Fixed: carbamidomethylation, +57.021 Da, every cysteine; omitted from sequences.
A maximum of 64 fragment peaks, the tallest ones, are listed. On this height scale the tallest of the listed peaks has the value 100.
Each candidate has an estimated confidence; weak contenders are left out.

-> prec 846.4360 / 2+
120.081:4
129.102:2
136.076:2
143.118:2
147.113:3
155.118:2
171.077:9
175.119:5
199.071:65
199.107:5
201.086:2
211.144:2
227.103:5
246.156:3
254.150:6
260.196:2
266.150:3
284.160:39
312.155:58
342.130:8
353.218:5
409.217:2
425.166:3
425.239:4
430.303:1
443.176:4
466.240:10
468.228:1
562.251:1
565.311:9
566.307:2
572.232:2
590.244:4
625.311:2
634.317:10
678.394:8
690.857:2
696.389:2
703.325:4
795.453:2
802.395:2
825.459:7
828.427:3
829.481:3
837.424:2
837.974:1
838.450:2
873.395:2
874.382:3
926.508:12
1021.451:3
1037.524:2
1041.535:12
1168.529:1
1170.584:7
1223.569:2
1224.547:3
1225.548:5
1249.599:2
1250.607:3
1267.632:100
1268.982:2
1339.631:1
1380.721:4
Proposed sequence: (+26)-DGLLPEDTFIVGYAR - probable
Protein: Glucose-6-phosphate 1-dehydrogenase X (G6pdx, Q00612) | Residues: 58-72 | Organism: Mus musculus | Observed mass: 1690.857 Da | Order not shown by the fragments: D1-G2
What each peak is:
175.119 → y1
246.156 → y2
409.217 → y3
466.240 → y4
565.311 → y5
678.394 → y6
825.459 → y7
926.508 → y8
1041.535 → y9
1170.584 → y10
1267.632 → y11
634.317 → y11 2+
1380.721 → y12
690.857 → y12 2+
199.071 → b2
312.155 → b3
425.239 → b4
1250.607 → y11-NH3
625.311 → y11-H2O 2+
171.077 → a2
284.160 → a3
837.424 → p-H2O 2+
199.107 → int. PE-CO
211.144 → int. LP
227.103 → int. PE
342.130 → int. PED
443.176 → int. PEDT
590.244 → int. PEDTF
703.325 → int. PEDTFI
120.081 → immonium F
136.076 → immonium Y

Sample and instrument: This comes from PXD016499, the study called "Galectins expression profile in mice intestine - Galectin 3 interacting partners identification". Material from Mus musculus was analysed. Conditions of this sample: strain: C57BL/6; material: jejunum enterocytes. The protease here was trypsin. Fragmentation technique: HCD.